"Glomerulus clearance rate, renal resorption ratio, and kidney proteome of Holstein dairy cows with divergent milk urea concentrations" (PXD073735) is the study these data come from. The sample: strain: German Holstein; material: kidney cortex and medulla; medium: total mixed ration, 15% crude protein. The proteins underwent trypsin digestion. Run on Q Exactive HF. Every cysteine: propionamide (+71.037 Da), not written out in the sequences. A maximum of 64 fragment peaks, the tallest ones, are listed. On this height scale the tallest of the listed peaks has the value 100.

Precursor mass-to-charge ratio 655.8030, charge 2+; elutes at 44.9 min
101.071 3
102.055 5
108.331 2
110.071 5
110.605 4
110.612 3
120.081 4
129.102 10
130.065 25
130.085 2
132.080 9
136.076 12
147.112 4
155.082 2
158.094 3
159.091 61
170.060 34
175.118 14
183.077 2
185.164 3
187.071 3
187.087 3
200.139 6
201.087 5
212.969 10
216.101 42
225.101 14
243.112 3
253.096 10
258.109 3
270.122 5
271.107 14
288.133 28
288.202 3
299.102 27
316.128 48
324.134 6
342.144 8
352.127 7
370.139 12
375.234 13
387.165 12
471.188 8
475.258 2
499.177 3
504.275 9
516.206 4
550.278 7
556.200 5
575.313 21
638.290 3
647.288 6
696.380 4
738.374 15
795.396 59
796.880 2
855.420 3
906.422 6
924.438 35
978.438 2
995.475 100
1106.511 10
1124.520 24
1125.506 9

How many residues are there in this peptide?
The peptide has 11 residues.

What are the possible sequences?
  WEAEGYAESLR: 0.99

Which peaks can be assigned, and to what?
102.055 -> immonium E; 136.076 -> immonium Y; 158.094 -> y(1)-NH3; 159.091 -> immonium W; 175.118 -> y(1); 183.077 -> EA-H2O internal; 187.071 -> EG internal; 201.087 -> EA internal; 258.109 -> AEG internal; 288.133 -> a(2); 288.202 -> y(2); 316.128 -> b(2); 375.234 -> y(3); 387.165 -> b(3); 504.275 -> y(4); 516.206 -> b(4); 575.313 -> y(5); 647.288 -> parent-NH3 2+; 738.374 -> y(6); 795.396 -> y(7); 906.422 -> y(8)-H2O; 924.438 -> y(8); 995.475 -> y(9); 1106.511 -> y(10)-H2O; 1124.520 -> y(10)

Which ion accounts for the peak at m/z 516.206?
At m/z 516.206 the ion is b(4), which denotes the first 4 residues (WEAE), charge 1+.

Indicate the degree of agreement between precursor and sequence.
The mass error is -1.9 ppm, as the calculated m/z is 655.8042.